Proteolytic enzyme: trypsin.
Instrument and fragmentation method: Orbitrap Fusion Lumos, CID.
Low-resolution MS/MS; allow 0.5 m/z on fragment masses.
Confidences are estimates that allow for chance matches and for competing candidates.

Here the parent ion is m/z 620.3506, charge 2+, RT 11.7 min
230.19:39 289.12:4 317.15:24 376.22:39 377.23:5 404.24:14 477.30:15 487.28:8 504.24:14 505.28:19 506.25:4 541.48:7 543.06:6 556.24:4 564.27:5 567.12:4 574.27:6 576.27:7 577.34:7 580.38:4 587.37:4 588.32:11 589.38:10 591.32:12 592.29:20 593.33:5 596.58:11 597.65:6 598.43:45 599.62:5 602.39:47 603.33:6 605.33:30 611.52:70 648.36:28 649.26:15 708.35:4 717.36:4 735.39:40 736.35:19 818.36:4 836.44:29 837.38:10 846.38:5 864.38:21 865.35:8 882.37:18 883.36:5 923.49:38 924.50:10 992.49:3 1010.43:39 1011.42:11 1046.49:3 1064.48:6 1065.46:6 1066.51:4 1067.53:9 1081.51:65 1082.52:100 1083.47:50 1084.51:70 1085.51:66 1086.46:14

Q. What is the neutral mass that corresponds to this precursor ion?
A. The m/z less the proton mass (1.00728), all multiplied by 2, is 1238.687 Da.

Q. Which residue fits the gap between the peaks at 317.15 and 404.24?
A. Gap: 87.09 | Match: serine (S) | Residue mass: 87.03

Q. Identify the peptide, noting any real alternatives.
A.
1. (+229.16)-SSTSGSQK(+229.16) [99%]

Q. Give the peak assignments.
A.
a1 289.12
b1 317.15
y1 or a2 376.22
b2 404.24
a3 477.30
b3-H2O or y2-NH3 487.28
y2 504.24
b3 505.28
b3 isotope 506.25
a4 564.27
y3 591.32
b4 592.29
b4 isotope 593.33
precursor-H2O++ 611.52
y4 648.36
a6 708.35
y5-H2O 717.36
y5 735.39
b6 736.35
y6-H2O 818.36
y6 836.44
y6 isotope 837.38
b7-H2O 846.38
b7 864.38
b7 isotope 865.35
y7 923.49
y7 isotope 924.50

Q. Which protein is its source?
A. Transient receptor potential cation channel subfamily M member 1 (Trpm1, Q2TV84), residues 18 to 25.

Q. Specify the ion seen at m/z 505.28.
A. The peak at m/z 505.28 is the ion b3, which here means the first 3 residues (SST), charge 1+.

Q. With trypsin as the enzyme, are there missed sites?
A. No missed cleavages.